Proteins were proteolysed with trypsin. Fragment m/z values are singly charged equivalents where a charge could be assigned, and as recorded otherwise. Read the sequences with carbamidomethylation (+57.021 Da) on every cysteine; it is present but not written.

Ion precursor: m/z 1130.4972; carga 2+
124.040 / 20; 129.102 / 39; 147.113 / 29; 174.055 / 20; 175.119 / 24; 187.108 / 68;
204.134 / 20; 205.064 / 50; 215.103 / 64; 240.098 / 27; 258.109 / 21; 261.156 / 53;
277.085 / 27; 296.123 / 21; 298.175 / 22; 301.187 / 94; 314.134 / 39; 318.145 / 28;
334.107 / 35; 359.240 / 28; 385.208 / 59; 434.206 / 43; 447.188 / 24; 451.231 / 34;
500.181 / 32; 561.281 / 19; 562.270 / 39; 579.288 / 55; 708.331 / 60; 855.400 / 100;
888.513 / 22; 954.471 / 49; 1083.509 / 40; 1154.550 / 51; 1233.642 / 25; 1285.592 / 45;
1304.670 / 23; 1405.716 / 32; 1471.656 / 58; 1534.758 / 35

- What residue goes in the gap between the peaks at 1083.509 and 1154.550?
  Delta = 71.041; match: alanine (A) (residue mass 71.037).

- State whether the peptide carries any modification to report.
  Yes, the peptide has oxidation on M5 and oxidation to kynurenine on W17.

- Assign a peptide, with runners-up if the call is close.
  #1 DVLGM(ox)EQGEMAEVFEQW(kyn)NK (0.90)

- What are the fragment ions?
  855.400: y(6)
187.108: a(2)
215.103: b(2)
708.331: y(5)
385.208: b(4)
1471.656: y(12)
579.288: y(4)
261.156: y(2)
1154.550: y(9)
205.064: int(GM(ox))
954.471: y(7)
1285.592: y(10)
434.206: y(3)-NH3
1083.509: y(8)
129.102: y(1)-H2O
334.107: int(GM(ox)E)
451.231: y(3)
147.113: y(1)
240.098: int(EQ-H2O)
277.085: int(M(ox)E)
447.188: int(LGM(ox)E)
258.109: int(EQ)
561.281: y(4)-H2O

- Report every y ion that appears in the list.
  y1, y2, y3, y4, y5, y6, y7, y8, y9, y10 and y12.